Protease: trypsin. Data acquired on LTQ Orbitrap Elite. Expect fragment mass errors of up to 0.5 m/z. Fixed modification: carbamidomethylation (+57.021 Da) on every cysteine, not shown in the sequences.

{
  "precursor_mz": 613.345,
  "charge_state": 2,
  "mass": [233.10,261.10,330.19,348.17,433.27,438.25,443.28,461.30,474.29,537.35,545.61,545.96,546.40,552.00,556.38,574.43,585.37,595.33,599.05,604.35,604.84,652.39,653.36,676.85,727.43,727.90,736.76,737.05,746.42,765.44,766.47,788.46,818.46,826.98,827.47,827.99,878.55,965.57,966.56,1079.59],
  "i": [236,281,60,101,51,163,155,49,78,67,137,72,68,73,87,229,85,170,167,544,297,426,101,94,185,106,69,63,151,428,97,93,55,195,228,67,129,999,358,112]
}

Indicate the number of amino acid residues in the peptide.
Residue count: 10.

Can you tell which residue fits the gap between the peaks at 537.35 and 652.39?
With a residue mass of 115.03, aspartate (D) matches the gap of 115.04.

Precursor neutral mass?
The m/z less the proton mass (1.00728), all multiplied by 2, is 1224.675 Da.

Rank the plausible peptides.
FLSLLDVYQK, probability 0.99

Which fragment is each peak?
233.10	a2
261.10	b2
330.19	b3-18
348.17	b3
433.27	a4
438.25	y3
443.28	b4-18
461.30	b4
474.29	y8-18^2
537.35	y4
556.38	b5-18
574.43	b5
604.35	p-18^2
652.39	y5
653.36	y5 iso1
765.44	y6
766.47	y6 iso1
788.46	b7
878.55	y7
965.57	y8
966.56	y8 iso1
1079.59	b9

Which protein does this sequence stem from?
Protein HflK (BAE27_14625, A0A1E7YSV5), residues 302 to 311.

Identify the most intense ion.
It is y8 at m/z 965.57: the last 8 residues (SLLDVYQK), charge 1+.

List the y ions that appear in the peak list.
y3, y4, y5, y6, y7 and y8.